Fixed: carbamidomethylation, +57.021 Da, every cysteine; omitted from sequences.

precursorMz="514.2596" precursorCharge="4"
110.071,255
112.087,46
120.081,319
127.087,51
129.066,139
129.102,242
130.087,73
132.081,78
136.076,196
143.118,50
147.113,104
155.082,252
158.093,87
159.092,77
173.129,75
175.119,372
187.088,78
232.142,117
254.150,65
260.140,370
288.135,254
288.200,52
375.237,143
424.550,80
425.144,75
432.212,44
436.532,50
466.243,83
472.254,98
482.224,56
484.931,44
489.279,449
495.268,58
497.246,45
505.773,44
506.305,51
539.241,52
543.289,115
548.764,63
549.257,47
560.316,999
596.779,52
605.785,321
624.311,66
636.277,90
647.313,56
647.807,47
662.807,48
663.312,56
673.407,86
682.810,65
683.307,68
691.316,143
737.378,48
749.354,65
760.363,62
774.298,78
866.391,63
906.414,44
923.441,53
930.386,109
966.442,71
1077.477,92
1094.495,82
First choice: TWQKTHQGENNGLANSIR 99%
PTMs: none
Bonds covered: 9 of 17
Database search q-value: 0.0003
Protein: Laminin subunit alpha-3 (LAMA3, Q16787)
Taxon: Homo sapiens
Measured neutral mass: 2053.009 Da
Explained peaks: y1 (175.119), y3 (375.237), y4 (489.279), y5 (560.316), y6 (673.407), b2 (288.135), b9²⁺ (548.764), b10²⁺ (605.785), b11²⁺ (662.807), b12²⁺ (691.316), y1-NH3 (158.093), y4-NH3 (472.254), y5-NH3 (543.289), b10-H2O²⁺ (596.779), b12-NH3²⁺ (682.810), a2 (260.140), internal QKTH (495.268), imm(H) (110.071), imm(R-NH3) (112.087), imm(W) (159.092), b11²⁺ iso1 (663.312), b12-NH3²⁺ iso1 (683.307)

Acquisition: The sample derives from Homo sapiens. Recorded for this sample: material: integrin adhesion complexes from keratinocytes; time: 72 h culture; extract: DTBP-crosslinked integrin adhesion complex isolation, in-gel trypsin digestion. The digesting enzyme was trypsin. MS/MS acquired on Q Exactive HF.